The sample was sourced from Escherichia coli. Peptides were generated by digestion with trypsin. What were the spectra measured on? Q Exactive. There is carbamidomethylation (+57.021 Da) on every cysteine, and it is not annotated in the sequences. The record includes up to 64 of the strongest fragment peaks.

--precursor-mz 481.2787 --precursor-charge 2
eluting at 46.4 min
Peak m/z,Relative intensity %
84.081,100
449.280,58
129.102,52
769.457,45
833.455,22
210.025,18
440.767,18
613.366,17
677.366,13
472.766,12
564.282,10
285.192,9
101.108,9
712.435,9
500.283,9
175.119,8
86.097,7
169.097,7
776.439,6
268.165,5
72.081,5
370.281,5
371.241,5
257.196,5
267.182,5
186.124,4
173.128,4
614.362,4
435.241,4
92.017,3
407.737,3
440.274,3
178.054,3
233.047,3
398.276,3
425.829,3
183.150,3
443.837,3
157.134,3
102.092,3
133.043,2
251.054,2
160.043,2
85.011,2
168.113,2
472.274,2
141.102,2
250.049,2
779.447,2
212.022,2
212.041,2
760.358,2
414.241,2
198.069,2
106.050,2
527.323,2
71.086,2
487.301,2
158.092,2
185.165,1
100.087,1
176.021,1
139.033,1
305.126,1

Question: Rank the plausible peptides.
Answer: KGVIELM(ox)R
Confidence: firm

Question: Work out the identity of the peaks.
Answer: 84.08: imm. K-NH3; 449.28: precursor-CH4SO(2+); 769.46: y7-CH4SO; 833.46: y7; 613.37: y5-CH4SO; 677.37: y5; 472.77: precursor-NH3(2+); 564.28: y4; 285.19: b3; 101.11: a1; 712.44: y6-CH4SO; 500.28: y4-CH4SO; 175.12: y1; 86.10: imm. L/I; 169.10: b2-NH3; 776.44: y6; 268.17: b3-NH3; 72.08: imm. V; 370.28: a4; 371.24: y3-CH4SO; 257.20: a3; 267.18: b3-H2O; 186.12: b2; 435.24: y3; 398.28: b4; 168.11: b2-H2O; 472.27: precursor-H2O(2+); 527.32: b5; 158.09: y1-NH3; 305.13: y2-NH3